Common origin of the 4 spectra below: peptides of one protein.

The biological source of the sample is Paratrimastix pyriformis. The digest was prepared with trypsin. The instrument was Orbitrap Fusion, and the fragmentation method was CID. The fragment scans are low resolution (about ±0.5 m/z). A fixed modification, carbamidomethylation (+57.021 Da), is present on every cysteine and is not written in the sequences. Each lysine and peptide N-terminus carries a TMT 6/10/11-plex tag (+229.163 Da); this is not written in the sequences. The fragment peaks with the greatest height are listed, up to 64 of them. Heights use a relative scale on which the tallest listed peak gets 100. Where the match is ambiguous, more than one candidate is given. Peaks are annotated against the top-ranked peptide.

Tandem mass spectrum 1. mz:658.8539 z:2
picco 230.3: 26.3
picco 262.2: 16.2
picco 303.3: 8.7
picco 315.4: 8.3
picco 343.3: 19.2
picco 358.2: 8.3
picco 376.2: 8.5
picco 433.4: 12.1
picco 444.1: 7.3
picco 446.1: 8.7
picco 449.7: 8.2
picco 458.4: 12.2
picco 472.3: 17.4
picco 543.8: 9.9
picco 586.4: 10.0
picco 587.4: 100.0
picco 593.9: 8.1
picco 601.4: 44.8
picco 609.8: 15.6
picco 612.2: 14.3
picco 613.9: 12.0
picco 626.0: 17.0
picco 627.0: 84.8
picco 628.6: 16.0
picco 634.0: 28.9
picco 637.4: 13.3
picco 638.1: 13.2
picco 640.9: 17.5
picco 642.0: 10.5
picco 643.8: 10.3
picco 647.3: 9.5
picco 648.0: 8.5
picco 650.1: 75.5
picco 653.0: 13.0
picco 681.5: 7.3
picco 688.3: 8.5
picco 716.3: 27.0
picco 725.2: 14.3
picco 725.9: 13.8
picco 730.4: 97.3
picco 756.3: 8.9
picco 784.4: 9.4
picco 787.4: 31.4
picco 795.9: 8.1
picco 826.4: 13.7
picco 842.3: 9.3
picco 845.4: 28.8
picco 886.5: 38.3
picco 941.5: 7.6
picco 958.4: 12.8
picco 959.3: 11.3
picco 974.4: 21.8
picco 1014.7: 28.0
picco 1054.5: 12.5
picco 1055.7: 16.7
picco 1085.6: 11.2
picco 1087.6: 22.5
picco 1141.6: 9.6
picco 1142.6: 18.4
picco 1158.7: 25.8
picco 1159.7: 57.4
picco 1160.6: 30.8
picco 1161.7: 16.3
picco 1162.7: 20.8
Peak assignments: y3 (303.3), a1 (315.4), b1 (343.3), a2 (444.1), b2 (472.3), b3 (587.4), y6 (601.4), parent-H2O^2+ (650.1), b4 (716.3), y7 (730.4), b5 (787.4), y8 (845.4), b6 (886.5), y9 (974.4), b7 (1014.7), b8 (1085.6), b9 (1142.6)
Suggested sequence: LEDEAVQAGR
P(correct): 99%

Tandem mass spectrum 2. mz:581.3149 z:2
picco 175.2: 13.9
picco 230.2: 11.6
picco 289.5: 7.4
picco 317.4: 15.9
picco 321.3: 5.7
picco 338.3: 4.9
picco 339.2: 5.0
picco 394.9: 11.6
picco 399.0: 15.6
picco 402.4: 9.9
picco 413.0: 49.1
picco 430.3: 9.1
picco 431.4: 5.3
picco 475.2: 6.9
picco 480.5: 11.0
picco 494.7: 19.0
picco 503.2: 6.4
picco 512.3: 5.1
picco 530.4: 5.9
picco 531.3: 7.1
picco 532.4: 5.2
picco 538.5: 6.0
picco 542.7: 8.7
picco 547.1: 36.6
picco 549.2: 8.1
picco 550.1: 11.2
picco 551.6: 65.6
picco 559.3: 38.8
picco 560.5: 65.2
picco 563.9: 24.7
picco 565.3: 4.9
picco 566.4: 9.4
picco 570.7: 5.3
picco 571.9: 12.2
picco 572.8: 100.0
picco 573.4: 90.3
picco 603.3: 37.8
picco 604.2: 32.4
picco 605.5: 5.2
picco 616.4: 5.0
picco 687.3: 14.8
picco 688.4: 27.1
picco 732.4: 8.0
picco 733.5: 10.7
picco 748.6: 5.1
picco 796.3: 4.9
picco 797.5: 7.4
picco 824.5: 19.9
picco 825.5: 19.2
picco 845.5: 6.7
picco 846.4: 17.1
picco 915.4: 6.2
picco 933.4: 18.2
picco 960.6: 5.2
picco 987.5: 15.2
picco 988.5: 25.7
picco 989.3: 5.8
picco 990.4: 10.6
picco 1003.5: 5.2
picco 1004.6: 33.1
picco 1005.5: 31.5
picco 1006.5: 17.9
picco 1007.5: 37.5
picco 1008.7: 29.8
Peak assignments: y1 (175.2), b1 (317.4), a2 (402.4), b2 (430.3), y3 (475.2), a3 (531.3), b3 (559.3), parent-H2O^2+ (572.8), y5 (603.3), b4 (616.4), b5 (687.3), y6 (732.4), b6 (824.5), y7 (845.5), b7 (987.5)
Suggested sequence: SLEGAHYR
P(correct): 99%

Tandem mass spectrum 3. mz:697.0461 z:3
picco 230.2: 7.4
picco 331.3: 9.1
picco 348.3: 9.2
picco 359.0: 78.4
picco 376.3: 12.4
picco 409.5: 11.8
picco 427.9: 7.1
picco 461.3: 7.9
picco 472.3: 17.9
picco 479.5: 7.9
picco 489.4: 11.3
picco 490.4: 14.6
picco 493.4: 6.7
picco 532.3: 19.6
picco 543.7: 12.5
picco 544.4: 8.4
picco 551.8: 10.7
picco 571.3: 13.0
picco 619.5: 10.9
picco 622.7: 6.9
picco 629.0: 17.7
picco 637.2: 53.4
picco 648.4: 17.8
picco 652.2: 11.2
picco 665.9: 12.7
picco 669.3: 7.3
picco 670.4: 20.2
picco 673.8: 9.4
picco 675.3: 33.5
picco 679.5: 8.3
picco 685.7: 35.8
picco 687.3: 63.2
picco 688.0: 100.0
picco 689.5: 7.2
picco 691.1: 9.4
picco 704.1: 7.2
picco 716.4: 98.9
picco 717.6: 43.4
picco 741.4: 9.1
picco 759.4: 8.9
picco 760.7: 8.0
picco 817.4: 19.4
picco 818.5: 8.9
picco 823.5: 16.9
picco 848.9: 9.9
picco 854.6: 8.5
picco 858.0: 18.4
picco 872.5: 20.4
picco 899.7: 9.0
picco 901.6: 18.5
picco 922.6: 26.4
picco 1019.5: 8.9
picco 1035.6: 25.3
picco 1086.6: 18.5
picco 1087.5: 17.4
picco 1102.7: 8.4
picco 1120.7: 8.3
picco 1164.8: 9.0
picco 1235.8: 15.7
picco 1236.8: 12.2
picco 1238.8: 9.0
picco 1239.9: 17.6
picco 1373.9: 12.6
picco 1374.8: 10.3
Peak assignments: y4^2+ (359.0), y1 (376.3), y5^2+ (409.5), y2-H2O (472.3), b7^2+ (479.5), y2 (490.4), b8^2+ (543.7), y3 (619.5), b9^2+ (637.2), b4 (670.4), b10^2+ (687.3), parent-H2O^3+ (691.1), y4 (716.4), y4 isotope (717.6), y5 (817.4), y5 isotope (818.5), b8 (1086.6), b10 (1373.9), b10 isotope (1374.8)
Suggested sequence: DLVISAEEWTPENK
P(correct): 98%

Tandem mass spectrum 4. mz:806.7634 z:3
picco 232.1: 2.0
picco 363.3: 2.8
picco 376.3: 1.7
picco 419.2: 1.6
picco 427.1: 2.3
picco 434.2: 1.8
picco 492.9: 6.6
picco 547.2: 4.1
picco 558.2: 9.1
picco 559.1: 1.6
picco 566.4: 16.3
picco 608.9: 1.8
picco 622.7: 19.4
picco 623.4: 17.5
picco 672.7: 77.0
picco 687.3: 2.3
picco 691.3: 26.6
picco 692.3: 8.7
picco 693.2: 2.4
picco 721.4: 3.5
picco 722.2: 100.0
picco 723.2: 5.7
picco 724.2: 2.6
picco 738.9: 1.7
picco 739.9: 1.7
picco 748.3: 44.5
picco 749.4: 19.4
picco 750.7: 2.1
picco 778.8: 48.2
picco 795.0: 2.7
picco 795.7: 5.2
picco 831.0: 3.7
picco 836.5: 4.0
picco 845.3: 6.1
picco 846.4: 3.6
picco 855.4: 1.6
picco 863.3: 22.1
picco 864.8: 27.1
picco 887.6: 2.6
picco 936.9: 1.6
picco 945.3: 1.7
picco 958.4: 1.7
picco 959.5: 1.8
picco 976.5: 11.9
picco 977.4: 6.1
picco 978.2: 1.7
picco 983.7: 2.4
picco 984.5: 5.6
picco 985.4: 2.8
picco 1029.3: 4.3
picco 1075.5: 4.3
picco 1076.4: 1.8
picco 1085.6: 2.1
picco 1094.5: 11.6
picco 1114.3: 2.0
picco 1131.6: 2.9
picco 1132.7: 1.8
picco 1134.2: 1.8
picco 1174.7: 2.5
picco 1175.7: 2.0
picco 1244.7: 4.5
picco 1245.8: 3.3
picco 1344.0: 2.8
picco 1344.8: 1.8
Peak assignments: y2 (232.1), y3 (363.3), y4 (434.2), b4 (558.2), b4 isotope (559.1), b9^2+ (566.4), b10^2+ (622.7), b11^2+ (672.7), y6 (691.3), y6 isotope (692.3), b12^2+ (722.2), y7 (748.3), y7 isotope (749.4), b13^2+ (778.8), y8-H2O (845.3), y8 (863.3), b15^2+ (864.8), y9 (976.5), y9 isotope (977.4), b8 (984.5), b8 isotope (985.4), y10 (1075.5), y10 isotope (1076.4), b19^2+ (1094.5), b9 (1131.6), b9 isotope (1132.7), y11 (1174.7), y11 isotope (1175.7), b10 (1244.7), b10 isotope (1245.8)
Suggested sequence: ASGLPSLEFIVVLDGPCAMGR
P(correct): 99%

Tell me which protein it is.
Long chain acyl-CoA synthetase 7 (PAPYR_3530, A0ABQ8UMS4).